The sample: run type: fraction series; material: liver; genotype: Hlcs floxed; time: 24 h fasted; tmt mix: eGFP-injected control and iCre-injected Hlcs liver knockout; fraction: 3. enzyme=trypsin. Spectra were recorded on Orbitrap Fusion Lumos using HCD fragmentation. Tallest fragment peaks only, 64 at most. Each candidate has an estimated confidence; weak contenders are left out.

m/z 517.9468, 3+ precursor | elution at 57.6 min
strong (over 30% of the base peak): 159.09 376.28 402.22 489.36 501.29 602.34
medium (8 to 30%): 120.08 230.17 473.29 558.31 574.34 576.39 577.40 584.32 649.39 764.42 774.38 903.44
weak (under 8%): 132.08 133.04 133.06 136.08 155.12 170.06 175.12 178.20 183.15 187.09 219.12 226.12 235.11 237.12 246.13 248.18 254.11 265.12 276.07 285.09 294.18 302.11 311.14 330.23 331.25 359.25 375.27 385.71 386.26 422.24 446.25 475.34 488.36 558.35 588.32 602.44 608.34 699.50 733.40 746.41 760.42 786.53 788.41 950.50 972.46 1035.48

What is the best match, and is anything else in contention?
(tmt)-GDVTWDC(cam)IK(tmt)
Est. probability: 99%

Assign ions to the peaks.
- 133.04: imm. C(cam)
- 159.09: imm. W
- 230.17: cleaved tag
- 276.07: int. DC(cam)
- 302.11: int. WD
- 359.25: y1-NH3+
- 376.28: y1+
- 402.22: b2+
- 473.29: a3+
- 489.36: y2+
- 501.29: b3+
- 574.34: a4+
- 584.32: b4-H2O+
- 602.34: b4+
- 649.39: y3+
- 746.41: y4-H2O+
- 760.42: a5+
- 764.42: y4+
- 788.41: b5+
- 903.44: b6+
- 950.50: y5+

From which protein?
Transmembrane protein 214 (Tmem214, Q8BM55), residues 647 to 655.